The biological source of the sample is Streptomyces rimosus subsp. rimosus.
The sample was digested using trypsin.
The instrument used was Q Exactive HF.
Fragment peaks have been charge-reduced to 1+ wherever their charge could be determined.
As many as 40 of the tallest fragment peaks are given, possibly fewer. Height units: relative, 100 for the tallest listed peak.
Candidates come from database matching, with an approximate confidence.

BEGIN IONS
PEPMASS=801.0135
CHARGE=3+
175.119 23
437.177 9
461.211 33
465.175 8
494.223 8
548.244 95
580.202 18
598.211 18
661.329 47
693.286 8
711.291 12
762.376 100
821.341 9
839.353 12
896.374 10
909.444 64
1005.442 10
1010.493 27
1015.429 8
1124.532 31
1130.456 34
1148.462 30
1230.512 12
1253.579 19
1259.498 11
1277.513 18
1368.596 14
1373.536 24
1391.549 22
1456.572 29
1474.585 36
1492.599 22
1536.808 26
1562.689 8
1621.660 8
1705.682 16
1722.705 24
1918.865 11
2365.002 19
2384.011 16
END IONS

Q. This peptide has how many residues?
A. Peptide length = 22 residues.

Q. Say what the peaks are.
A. y1 175.119, y5 461.211, y6 548.244, y7 661.329, y8 762.376, y9 909.444, y10 1010.493, y11 1124.532, y12 1253.579, y13 1368.596, y15 1562.689, y18 1918.865, b5 598.211, b6 711.291, b7 839.353, b8 896.374, b10 1148.462, b11 1277.513, b12 1391.549, b13 1492.599, b4-H2O 465.175, b5-H2O 580.202, b6-H2O 693.286, b7-H2O 821.341, b9-H2O 1015.429, b10-H2O 1130.456, b11-H2O 1259.498, b12-H2O 1373.536, b13-H2O 1474.585, b14-H2O 1621.660, b15-H2O 1722.705

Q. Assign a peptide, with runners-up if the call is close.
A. EDTHDIQGHDENTFTISGGGDR, probability 0.99

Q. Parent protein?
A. Uncharacterized protein (SRIMR7_42235, A0ABY3ZF05), residues 68 to 89.